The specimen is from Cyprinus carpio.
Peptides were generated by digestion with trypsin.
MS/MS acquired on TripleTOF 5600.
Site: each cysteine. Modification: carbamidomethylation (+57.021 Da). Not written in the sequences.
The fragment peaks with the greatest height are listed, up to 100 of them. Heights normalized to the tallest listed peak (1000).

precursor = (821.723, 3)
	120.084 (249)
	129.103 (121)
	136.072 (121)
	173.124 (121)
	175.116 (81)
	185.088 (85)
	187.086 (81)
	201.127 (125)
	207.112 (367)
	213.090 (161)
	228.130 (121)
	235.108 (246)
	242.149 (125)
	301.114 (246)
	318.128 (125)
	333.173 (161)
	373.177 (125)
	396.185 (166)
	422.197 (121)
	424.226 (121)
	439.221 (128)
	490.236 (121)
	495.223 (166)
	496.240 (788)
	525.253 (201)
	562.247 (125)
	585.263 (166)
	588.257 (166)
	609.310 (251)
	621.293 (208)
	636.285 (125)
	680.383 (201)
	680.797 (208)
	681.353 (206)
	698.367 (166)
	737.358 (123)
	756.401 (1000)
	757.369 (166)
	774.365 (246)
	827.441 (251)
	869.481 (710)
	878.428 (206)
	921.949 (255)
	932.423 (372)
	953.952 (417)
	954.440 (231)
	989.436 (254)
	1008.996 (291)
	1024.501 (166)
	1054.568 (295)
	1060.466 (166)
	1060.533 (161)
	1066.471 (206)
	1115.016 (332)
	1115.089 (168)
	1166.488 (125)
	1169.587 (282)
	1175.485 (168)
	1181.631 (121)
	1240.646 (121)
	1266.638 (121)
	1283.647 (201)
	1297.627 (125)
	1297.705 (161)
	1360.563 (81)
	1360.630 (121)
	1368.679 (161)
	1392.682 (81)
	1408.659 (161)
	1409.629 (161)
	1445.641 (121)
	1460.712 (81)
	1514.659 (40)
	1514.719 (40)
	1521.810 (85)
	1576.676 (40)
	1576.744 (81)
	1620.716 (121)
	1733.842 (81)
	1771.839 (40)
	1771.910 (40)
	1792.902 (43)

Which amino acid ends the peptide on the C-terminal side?
Lysine, written K.

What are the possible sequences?
FSPDGNRYASAGADGQIFLYEGK
Posterior probability: 99%
Alternatives: none

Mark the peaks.
y1-H2O at 129.10; a2 at 207.11; b2 at 235.11; DGQ internal at 301.11; y3 at 333.17; FLY internal at 424.23; y4 at 496.24; y6 at 756.40; b7 at 774.37; y7 at 869.48; y19++ at 1009.00; y9 at 1054.57; y21++ at 1115.02; y10 at 1169.59; y12 at 1297.63; y13 at 1368.68; b14 at 1409.63; b16-H2O at 1576.68

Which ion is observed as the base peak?
Assignment for m/z 756.401: y6, i.e. the last 6 residues (FLYEGK), charge 1+.

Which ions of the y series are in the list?
y3, y4, y6, y7, y9, y10, y12, y13, y19 and y21.

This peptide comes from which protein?
WD repeat domain 1 (A0A8C2Q2U3), residues 197 to 219; number of other genes with the same peptide: 11.